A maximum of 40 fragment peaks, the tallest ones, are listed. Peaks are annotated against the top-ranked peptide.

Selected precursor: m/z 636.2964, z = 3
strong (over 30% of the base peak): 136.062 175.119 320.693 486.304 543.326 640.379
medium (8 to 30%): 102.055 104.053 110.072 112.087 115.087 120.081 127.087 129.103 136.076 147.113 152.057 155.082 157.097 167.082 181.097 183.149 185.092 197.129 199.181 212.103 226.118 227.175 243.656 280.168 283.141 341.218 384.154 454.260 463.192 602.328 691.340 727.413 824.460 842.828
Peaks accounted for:
y1 +R 175.119
y4 +PLT 486.304
y4 2+ 243.656
y5 +G 543.326
y6 +P 640.379
y6 2+ 320.693
y7 +S 727.413
y8 +P 824.460
b7-H3PO4 691.340
a1 102.055
internal-GP-CO 127.087
internal-GP 155.082
internal-PS-CO 157.097
internal-PS-H2O 167.082
internal-PS 185.092
internal-LL-CO 199.181
internal-PQ 226.118
internal-LL 227.175
internal-GPQ 283.141
imm(R-NH3) 112.087
Candidate: EGPQS[Phospho]PLLT[Phospho]PSPGPLTR
Conf.: 99%
Monoisotopic mass: 1905.8639 Da
Precursor error: +1.8 ppm
Protein's organism: Neurospora crassa
Neutral mass: 1905.867 Da

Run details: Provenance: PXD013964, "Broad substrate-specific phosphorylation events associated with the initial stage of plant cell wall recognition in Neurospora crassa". In terms of species, the sample is from Neurospora crassa. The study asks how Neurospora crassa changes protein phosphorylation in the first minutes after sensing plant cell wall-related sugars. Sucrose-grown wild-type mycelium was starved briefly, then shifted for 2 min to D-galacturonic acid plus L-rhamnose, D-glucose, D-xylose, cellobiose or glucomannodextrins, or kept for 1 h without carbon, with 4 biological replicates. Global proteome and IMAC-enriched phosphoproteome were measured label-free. The sample: strain: FGSC 2489; genotype: wild type; medium: Vogel's salts, pre-grown on 2% sucrose; treatment: D-galacturonic acid + L-rhamnose; dose: 1 mM each; time: 2 minute; extract: IMAC phosphopeptide enrichment. Proteolysis: trypsin. Measured on Q Exactive.